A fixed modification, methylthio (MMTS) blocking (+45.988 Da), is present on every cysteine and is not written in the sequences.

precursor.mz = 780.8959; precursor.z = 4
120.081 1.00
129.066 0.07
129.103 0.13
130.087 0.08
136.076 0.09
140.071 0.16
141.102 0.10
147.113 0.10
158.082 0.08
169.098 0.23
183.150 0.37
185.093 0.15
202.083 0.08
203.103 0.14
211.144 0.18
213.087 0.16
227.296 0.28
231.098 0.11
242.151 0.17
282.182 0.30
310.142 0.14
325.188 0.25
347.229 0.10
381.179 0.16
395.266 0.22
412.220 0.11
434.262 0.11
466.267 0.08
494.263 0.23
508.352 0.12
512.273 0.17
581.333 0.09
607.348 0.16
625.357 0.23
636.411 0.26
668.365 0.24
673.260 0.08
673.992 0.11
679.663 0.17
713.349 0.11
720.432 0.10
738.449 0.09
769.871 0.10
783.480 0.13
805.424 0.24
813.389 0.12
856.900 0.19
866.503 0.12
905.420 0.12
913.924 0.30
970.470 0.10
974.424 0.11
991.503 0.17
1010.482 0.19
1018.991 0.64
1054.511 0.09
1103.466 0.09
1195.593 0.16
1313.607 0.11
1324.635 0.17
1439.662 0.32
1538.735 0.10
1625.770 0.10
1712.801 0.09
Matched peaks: 120.08 imm. F; 1018.99 y18^2; 183.15 int. PL-CO; 1439.66 y12; 913.92 y16^2; 282.18 int. PAI; 636.41 int. PAIILQ; 325.19 int. PLN; 805.42 y7; 668.37 y6; 494.26 b5-H2O; 625.36 b6; 169.10 int. PA; 395.27 int. PAII; 856.90 y15^2; 1010.48 y18-NH3^2; 211.14 int. PL; 991.50 y8; 242.15 int. LQ; 679.66 y18^3; 1324.64 y11; 512.27 b5; 607.35 b6-H2O; 381.18 b4-H2O; 1195.59 y10; 213.09 b2-H2O; 203.10 a2; 310.14 b3-H2O; 129.10 y1-H2O; 866.50 b8; 508.35 int. PAIIL; 905.42 y16-NH3^2; 813.39 y14^2; 434.26 y4; 412.22 int. PLNS; 231.10 b2; 1625.77 y14; 347.23 y3; 769.87 y13^2; 720.43 b7-H2O; 147.11 y1; 970.47 y17^2; 1538.74 y13; 141.10 int. PA-CO; 581.33 y5; 1054.51 y19^2; 738.45 b7; 1712.80 y15; 130.09 y1-NH3; 202.08 int. NS
Candidates:
1. ETPAIILQFAPLNSSVDEGFWHSFSSLK | 99%
Modifications: none; Chemical formula: C145H214N34O43; Mass error: -1.9 ppm; Share of listed intensity explained: 85%

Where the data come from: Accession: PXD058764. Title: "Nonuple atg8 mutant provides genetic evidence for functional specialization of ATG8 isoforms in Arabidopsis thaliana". This sample is of Arabidopsis thaliana origin. Experimental condition: strain: Col-0; material: seedlings, 7-day-old; extract: streptavidin pull-down of biotinylated proteins, on-bead trypsin digest. The protease used was trypsin. How were the spectra acquired? On Orbitrap Exploris 480, using HCD.